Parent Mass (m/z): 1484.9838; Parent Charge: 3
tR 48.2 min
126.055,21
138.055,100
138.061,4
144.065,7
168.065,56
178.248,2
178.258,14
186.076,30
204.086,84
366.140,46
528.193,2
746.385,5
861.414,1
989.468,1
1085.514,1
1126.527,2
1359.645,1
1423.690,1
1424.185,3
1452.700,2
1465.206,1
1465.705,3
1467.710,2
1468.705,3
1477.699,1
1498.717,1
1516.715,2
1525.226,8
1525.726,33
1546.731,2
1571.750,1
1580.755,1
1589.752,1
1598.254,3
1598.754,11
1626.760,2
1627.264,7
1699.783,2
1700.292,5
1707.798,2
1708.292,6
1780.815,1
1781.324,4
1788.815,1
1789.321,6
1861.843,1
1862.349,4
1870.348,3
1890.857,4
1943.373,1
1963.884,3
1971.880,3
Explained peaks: 138.055 is HexNAc fragment oxonium, 144.065 is HexNAc fragment oxonium, 168.065 is HexNAc-2H2O oxonium, 186.076 is HexNAc-H2O oxonium, 204.086 is HexNAc oxonium, 366.140 is HexHexNAc oxonium, 528.193 is Hex2HexNAc oxonium, 746.385 is y6, 861.414 is y7, 989.468 is y8, 1126.527 is y9, 1359.645 is y23-NH3^2, 1423.690 is y24-NH3^2, 1424.185 is y24-NH3^2 M+1, 1467.710 is y12, 1468.705 is y12 M+1, 1525.726 is b13, 1598.254 is Y1^2, 1598.754 is Y1^2 M+1, 1699.783 is Y2^2, 1700.292 is Y2^2 M+1, 1780.815 is Y3^2, 1781.324 is Y3^2 M+1, 1861.843 is Y4^2, 1862.349 is Y4^2 M+1
Putative peptide: EQFN[+1460.5288]STFRSVSELPIMHQDWLNGKE, 90%
Molecular formula: C188H290N40O82S
Precursor error: -4.0 ppm
Precursor neutral mass: 4451.930 Da
Order not fixed by the main ion series: E1-L13, P14-M16, W20-E25

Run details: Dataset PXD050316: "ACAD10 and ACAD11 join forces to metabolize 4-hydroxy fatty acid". Organism: Homo sapiens. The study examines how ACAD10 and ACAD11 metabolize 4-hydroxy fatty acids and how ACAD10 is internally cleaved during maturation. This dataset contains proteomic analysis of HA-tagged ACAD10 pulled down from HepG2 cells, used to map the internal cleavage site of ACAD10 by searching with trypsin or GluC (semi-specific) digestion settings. Recorded for this sample: material: cell lysate affinity pull-down; extract: anti-HA pull-down. The peptides result from digestion with Glu-C. The spectra come from Orbitrap Fusion Lumos, and fragmentation was by HCD.